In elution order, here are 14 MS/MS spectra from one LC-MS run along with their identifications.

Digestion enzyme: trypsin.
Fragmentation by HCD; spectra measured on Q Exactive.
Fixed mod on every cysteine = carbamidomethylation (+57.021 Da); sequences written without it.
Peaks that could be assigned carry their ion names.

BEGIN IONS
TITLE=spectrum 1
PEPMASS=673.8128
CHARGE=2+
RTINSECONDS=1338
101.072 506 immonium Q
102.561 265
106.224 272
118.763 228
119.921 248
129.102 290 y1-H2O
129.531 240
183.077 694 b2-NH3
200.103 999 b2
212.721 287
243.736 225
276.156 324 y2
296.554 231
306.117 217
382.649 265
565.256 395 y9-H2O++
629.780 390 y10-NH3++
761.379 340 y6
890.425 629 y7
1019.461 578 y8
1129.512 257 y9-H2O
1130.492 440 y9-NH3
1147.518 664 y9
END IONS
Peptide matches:
1. AQQEEENNKEK	0.99

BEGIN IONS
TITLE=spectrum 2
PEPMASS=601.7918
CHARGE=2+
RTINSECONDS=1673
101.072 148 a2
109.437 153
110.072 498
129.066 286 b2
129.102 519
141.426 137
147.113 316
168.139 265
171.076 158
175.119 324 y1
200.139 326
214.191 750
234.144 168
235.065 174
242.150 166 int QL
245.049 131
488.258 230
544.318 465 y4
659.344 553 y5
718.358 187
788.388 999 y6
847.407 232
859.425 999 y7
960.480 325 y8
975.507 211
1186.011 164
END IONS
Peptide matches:
1. GANTAEDQQLR	0.99

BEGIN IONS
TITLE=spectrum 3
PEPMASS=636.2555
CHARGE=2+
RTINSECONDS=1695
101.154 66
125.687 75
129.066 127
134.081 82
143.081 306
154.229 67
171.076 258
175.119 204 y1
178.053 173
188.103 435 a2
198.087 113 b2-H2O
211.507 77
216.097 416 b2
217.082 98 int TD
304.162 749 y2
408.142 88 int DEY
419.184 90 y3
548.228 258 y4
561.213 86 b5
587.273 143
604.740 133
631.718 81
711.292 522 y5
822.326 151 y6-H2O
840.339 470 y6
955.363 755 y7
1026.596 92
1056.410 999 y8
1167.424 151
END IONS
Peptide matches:
1. NTTDEYEDER	0.99

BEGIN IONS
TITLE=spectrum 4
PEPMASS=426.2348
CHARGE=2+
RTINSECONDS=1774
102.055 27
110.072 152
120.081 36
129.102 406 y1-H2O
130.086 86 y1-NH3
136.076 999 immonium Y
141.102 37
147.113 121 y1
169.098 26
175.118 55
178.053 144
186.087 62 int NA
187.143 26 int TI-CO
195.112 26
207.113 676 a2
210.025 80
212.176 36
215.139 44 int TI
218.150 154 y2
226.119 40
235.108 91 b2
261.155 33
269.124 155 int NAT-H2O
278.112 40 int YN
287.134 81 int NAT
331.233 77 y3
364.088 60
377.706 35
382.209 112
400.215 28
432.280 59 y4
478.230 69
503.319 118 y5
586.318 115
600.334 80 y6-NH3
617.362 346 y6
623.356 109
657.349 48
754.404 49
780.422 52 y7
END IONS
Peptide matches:
1. AYNATIAK	0.99

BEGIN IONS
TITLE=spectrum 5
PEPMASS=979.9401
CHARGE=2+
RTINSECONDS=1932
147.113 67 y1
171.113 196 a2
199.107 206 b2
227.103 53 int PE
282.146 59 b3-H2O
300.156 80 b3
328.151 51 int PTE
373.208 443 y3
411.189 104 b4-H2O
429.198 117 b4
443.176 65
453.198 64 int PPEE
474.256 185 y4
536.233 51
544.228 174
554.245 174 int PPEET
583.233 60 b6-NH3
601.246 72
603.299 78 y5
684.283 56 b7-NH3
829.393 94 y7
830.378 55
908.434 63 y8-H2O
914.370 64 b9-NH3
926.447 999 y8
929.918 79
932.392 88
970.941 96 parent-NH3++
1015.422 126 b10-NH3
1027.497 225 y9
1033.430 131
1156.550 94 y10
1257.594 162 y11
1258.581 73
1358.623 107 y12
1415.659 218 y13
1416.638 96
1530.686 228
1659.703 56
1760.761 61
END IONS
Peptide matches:
1. TPTENGTTETPPEETPEK selected as M+1	0.90

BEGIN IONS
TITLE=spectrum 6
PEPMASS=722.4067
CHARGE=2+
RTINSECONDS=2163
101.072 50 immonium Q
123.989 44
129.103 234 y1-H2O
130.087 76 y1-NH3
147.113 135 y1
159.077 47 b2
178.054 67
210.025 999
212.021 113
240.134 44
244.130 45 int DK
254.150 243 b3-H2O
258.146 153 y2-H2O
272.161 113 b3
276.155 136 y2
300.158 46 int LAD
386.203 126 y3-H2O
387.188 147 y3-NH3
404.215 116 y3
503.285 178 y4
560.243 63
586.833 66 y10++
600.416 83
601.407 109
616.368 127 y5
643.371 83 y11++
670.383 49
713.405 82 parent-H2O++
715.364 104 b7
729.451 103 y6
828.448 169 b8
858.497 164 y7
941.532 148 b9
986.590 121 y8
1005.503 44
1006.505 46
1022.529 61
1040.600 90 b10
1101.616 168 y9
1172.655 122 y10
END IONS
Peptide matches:
1. GTLADKEIIVQEK	0.99

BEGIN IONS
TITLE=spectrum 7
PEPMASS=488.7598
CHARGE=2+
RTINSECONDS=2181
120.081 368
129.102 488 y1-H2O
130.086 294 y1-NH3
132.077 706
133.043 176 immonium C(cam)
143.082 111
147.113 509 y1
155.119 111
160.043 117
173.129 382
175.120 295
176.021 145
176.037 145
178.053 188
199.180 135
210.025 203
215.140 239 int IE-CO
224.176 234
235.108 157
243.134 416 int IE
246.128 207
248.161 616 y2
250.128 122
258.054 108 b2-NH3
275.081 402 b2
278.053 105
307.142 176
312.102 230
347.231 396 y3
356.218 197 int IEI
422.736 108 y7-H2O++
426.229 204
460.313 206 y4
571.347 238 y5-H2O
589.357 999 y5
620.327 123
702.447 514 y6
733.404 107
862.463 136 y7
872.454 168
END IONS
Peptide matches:
1. NCIEIVTK	0.99

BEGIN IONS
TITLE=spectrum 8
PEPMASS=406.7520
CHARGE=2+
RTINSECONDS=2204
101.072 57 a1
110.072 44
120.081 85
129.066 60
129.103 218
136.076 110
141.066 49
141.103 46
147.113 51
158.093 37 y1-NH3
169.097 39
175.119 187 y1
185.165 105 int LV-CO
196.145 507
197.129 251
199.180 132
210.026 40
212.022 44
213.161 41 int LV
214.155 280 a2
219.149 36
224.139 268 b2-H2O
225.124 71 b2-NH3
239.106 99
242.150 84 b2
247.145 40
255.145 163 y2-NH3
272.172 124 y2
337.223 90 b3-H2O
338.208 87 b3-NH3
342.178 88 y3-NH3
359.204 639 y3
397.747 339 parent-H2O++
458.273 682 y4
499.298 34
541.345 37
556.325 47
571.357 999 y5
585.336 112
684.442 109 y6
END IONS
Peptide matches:
1. QLLVSPR	0.99

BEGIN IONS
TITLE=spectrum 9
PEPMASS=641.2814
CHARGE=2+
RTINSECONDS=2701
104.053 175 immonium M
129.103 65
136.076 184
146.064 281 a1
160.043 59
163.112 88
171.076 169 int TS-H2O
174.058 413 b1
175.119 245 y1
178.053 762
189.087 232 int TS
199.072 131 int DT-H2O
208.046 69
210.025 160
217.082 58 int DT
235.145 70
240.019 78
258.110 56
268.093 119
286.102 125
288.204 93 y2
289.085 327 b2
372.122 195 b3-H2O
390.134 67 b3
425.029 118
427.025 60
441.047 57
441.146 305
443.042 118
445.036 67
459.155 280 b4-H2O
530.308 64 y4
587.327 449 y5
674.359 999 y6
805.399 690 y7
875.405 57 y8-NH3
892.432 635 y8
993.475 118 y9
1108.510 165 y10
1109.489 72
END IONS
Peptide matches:
1. [+42.0106]-MDTSMSGNQIR	0.99

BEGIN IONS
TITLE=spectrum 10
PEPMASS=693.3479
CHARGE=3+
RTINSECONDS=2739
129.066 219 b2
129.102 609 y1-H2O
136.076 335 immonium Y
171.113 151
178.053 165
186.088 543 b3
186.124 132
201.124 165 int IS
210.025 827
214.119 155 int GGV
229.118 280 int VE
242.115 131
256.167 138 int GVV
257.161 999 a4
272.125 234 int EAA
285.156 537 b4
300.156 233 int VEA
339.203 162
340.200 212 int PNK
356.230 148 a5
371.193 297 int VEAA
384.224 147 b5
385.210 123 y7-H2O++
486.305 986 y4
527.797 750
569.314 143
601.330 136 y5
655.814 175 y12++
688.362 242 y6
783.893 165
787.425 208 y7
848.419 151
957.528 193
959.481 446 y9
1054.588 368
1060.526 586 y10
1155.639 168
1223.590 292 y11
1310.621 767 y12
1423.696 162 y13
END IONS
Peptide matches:
1. AGGVVEAAISYTGDVSDPNKK	0.90

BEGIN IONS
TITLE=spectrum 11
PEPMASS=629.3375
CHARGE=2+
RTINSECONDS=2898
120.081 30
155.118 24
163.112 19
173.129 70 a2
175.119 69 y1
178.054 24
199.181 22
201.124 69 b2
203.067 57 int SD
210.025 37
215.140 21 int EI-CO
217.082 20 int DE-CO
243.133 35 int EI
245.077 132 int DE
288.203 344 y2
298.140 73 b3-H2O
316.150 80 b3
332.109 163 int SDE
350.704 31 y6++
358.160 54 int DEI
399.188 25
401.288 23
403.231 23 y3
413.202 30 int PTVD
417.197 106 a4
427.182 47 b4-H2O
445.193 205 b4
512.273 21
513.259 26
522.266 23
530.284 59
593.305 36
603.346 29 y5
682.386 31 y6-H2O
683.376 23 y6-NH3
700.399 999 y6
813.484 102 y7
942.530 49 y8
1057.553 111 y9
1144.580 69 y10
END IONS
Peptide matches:
1. LSDEIPTVDLR	0.99

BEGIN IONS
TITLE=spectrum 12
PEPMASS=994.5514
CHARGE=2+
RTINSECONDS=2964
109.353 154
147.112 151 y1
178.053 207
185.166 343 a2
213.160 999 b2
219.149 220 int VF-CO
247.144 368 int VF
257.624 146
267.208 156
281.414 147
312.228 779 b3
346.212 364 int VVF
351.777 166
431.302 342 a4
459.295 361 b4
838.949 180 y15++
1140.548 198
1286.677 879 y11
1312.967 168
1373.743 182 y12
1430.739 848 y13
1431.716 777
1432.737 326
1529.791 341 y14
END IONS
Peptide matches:
1. IVVFVGSPVESDEKELIK	0.90

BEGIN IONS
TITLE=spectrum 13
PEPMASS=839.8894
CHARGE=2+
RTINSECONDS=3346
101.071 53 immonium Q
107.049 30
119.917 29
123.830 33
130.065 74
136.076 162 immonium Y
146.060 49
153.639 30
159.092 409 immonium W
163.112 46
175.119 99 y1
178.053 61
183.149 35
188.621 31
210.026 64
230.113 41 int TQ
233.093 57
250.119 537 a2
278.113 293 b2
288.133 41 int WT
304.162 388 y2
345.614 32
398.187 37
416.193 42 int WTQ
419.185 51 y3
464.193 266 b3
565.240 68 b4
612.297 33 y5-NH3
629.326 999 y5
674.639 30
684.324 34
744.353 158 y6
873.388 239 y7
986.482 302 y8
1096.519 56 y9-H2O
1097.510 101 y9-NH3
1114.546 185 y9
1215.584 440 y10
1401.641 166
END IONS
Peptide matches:
1. NYWTQLEDPLDER	0.99

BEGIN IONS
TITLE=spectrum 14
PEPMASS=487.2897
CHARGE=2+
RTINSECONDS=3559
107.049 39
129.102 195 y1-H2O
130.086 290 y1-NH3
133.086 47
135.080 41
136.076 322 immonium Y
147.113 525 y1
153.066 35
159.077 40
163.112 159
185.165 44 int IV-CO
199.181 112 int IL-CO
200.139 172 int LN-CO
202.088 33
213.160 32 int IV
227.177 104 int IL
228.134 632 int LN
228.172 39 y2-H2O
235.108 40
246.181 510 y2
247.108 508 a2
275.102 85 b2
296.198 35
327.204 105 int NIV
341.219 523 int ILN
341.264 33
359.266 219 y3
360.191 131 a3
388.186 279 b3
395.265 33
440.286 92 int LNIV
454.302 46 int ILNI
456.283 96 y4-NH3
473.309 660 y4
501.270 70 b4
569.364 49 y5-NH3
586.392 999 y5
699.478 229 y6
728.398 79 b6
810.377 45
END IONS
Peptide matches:
1. [-17.0265]-QYILNIVK	0.99